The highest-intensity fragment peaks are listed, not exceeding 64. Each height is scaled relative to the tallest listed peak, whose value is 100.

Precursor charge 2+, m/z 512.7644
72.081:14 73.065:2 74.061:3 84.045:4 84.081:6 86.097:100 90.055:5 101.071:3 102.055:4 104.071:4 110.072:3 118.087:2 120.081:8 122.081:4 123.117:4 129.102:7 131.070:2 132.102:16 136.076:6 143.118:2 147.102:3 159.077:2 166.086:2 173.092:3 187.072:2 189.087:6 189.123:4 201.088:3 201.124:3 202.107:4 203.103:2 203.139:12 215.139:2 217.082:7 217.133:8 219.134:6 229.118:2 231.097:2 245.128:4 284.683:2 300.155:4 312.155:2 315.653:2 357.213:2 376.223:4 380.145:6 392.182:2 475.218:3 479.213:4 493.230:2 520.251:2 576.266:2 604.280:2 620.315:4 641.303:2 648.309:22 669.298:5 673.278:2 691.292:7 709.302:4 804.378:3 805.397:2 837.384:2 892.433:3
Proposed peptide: SEYVETIIA
Chance of being right: 0.99
Precursor mass error: +1.8 ppm
Intensity explained: 54%
Protein: 26S proteasome non-ATPase regulatory subunit 1 (PSMD1, Q99460)
Residues: 94-102
Observed mass: 1023.514 Da
Stretches of unproven order: S1-E2, E5-T6
Peaks accounted for: 72.081 -> imm. V, 74.061 -> imm. T, 84.045 -> imm. E-H2O, 86.097 -> imm. L/I, 90.055 -> y1, 102.055 -> imm. E, 136.076 -> imm. Y, 189.087 -> a2, 201.124 -> VE-CO internal, 203.103 -> ET-CO internal, 203.139 -> y2, 215.139 -> TI internal, 217.082 -> b2, 229.118 -> VE internal, 231.097 -> ET internal, 380.145 -> b3, 392.182 -> EYV internal, 479.213 -> b4, 493.230 -> YVET internal, 691.292 -> b6-H2O, 709.302 -> b6, 804.378 -> b7-H2O

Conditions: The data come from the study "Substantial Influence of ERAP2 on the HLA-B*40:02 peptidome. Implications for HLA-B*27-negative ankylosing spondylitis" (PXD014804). The specimen is from Homo sapiens. Sample conditions: strain: HMy2.C1R transfected with HLA-B*40:02; material: B lymphoblastoid cells; extract: HLA class I-bound peptides (W6/32 immunoaffinity, acid elution). Data were acquired on peptides that had not been treated with a protease. Fragmentation: HCD; instrument: Q Exactive.